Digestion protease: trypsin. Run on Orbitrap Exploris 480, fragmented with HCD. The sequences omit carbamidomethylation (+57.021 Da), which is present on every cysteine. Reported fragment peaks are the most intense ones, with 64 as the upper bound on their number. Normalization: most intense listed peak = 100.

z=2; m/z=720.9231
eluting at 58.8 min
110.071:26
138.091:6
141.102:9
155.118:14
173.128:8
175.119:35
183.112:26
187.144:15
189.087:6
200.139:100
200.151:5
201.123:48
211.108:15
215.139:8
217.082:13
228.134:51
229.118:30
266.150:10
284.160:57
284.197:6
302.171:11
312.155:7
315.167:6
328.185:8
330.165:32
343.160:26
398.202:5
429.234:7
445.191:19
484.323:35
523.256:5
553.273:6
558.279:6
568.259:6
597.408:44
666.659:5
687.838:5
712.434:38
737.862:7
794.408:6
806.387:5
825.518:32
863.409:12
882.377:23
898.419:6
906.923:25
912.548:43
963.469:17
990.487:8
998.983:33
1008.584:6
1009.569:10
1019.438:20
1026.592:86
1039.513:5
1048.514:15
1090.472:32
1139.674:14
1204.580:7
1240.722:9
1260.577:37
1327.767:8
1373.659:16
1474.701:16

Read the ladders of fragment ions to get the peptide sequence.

Neutral precursor mass: 1439.832 Da, from m/z 720.9231 at charge 2+.

y ladder, read from the C-terminal end, beginning with water plus a proton (19.018):
y1 175.119: +156.101 = R
y ion 484.323: +309.204 = residues not identified by this step
y ion 597.408: +113.085 = L/I
y ion 712.434: +115.026 = tentatively D
y ion 825.518: +113.084 = L/I
y ion 912.548: +87.030 = S
y ion 1026.592: +114.044 = N
y ion 1139.674: +113.082 = L/I
y ion 1240.722: +101.048 = T
y ion 1327.767: +87.045 = S
From the last y ion to the whole peptide (MH+): 113.07 = L/I

We read the b series from the N-terminus, starting from a proton (1.007):
b2 201.123: +200.116 = a gap, perhaps L/I + S, or T + V
b3 302.171: +101.048 = T

Sequence with mass gaps: LSTLNSL<115.026>L<309.204>R. Mass does not tell L from I, so L stands for either.

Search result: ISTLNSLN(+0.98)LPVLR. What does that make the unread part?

N(+0.98) weighs 115.027, for the gap of 115.026.
PVL weighs 309.205, for the gap of 309.204.
Peptide mass: 1439.835 Da (calculated).

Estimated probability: 0.99
Assignments:
ion	m/z
int(LN-CO)	200.139
y9	1026.592
b3-H2O	284.160
int(LN)	228.134
b2	201.123
y5	597.408
y8	912.548
y6	712.434
y1	175.119
y4	484.323
y7	825.518
int(LN(+0.98))	229.118
b2-H2O	183.112
int(TL-CO)	187.144
y10	1139.674
b3	302.171
y9-NH3	1009.569
y11	1240.722
a2	173.128
int(TL)	215.139
y12	1327.767
int(SLN(+0.98)L)	429.234
y9-H2O	1008.584
int(LNS)	315.167
int(ST)	189.087